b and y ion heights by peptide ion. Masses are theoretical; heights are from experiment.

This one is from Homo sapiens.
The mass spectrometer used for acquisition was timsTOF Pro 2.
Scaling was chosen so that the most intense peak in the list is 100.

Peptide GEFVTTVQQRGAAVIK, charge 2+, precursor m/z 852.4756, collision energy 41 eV
BEGIN PEAKS
260.197 / 46.5 [y2+]
334.140 / 50.0 [b3+]
359.265 / 67.5 [y3+]
430.302 / 100.0 [y4+]
433.208 / 70.2 [b4+]
534.256 / 86.9 [b5+]
558.361 / 85.1 [y6+]
635.304 / 71.0 [b6+]
714.462 / 10.5 [y7+]
734.372 / 96.5 [b7+]
842.521 / 70.2 [y8+]
862.430 / 61.4 [b8+]
970.579 / 54.4 [y9+]
1069.648 / 56.2 [y10+]
1146.590 / 58.8 [b10+]
1170.695 / 91.2 [y11+]
1271.743 / 57.0 [y12+]
1274.649 / 65.8 [b12+]
1345.686 / 37.7 [b13+]
1370.811 / 38.6 [y13+]
1444.754 / 66.7 [b14+]
1517.880 / 8.8 [y14+]
1557.838 / 80.7 [b15+]
END PEAKS

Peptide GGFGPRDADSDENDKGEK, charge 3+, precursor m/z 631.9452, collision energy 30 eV
BEGIN PEAKS
379.683 / 51.1 [b8++]
437.196 / 34.3 [b9++]
461.272 / 36.6 [y4+]
480.712 / 50.4 [b10++]
511.225 / 57.8 [y9++]
538.226 / 56.3 [b11++]
568.739 / 32.1 [y10++]
576.299 / 29.9 [y5+]
687.321 / 31.0 [b7+]
690.342 / 32.5 [y6+]
717.282 / 36.9 [b14++]
758.358 / 12.3 [b8+]
788.348 / 3.7 [y14++]
809.840 / 56.7 [b16++]
816.858 / 100.0 [y15++]
819.384 / 29.1 [y7+]
873.385 / 35.1 [b9+]
874.361 / 28.0 [b17++]
960.417 / 25.0 [b10+]
1021.443 / 22.8 [y9+]
1075.444 / 22.0 [b11+]
1204.487 / 38.1 [b12+]
END PEAKS

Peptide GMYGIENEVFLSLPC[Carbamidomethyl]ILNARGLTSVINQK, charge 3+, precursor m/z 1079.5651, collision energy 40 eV
BEGIN PEAKS
352.133 / 38.0 [b3+]
389.214 / 31.1 [y3+]
409.154 / 36.3 [b4+]
502.298 / 16.4 [y4+]
522.238 / 48.7 [b5+]
558.330 / 9.8 [y10++]
593.849 / 32.9 [y11++]
650.870 / 24.2 [y12++]
651.281 / 23.3 [b6+]
688.399 / 30.5 [y6+]
707.412 / 21.3 [y13++]
765.324 / 14.4 [b7+]
892.496 / 100.0 [y16++]
894.366 / 25.4 [b8+]
902.531 / 28.5 [y8+]
949.038 / 64.0 [y17++]
959.552 / 27.1 [y9+]
992.554 / 46.1 [y18++]
993.435 / 28.0 [b9+]
1049.096 / 34.3 [y19++]
1122.630 / 81.5 [y20++]
1140.503 / 7.5 [b10+]
1172.164 / 27.1 [y21++]
1236.686 / 22.8 [y22++]
1253.587 / 45.8 [b11+]
1293.707 / 63.7 [y23++]
1340.619 / 7.8 [b12+]
1358.229 / 37.2 [y24++]
1414.771 / 7.8 [y25++]
1424.740 / 19.3 [b26++]
1443.281 / 23.3 [y26++]
1453.703 / 13.0 [b13+]
1524.813 / 19.6 [y27++]
END PEAKS

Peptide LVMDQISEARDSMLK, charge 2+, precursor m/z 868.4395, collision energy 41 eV
BEGIN PEAKS
478.269 / 100.0 [y4+]
587.286 / 38.2 [b5+]
700.370 / 42.8 [b6+]
820.435 / 53.3 [y7+]
1036.509 / 51.3 [y9+]
1149.593 / 54.0 [y10+]
1258.610 / 33.5 [b11+]
1277.652 / 30.3 [y11+]
1392.679 / 27.6 [y12+]
1476.682 / 20.4 [b13+]
END PEAKS

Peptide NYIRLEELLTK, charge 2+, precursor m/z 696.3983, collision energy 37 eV
BEGIN PEAKS
248.160 / 52.4 [y2+]
361.245 / 44.7 [y3+]
391.198 / 13.3 [b3+]
474.329 / 34.3 [y4+]
547.299 / 26.6 [b4+]
603.371 / 28.4 [y5+]
660.383 / 18.4 [b5+]
732.414 / 26.2 [y6+]
789.425 / 21.8 [b6+]
918.468 / 43.2 [b7+]
1031.552 / 39.1 [b8+]
1114.683 / 17.3 [y9+]
1144.636 / 100.0 [b9+]
1245.684 / 20.7 [b10+]
END PEAKS

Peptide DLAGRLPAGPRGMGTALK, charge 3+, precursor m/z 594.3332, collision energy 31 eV
BEGIN PEAKS
260.197 / 34.5 [y2+]
331.234 / 46.1 [y3+]
357.177 / 28.6 [b4+]
465.763 / 36.9 [y9++]
552.817 / 53.3 [b11++]
581.328 / 56.8 [b12++]
626.362 / 22.6 [b6+]
634.861 / 41.4 [y13++]
646.848 / 28.0 [b13++]
675.359 / 22.9 [b14++]
725.883 / 29.8 [b15++]
741.422 / 31.0 [y15++]
761.401 / 100.0 [b16++]
776.941 / 31.8 [y16++]
794.452 / 7.4 [b8+]
817.943 / 47.6 [b17++]
851.473 / 21.4 [b9+]
948.526 / 18.2 [b10+]
987.540 / 7.7 [y10+]
END PEAKS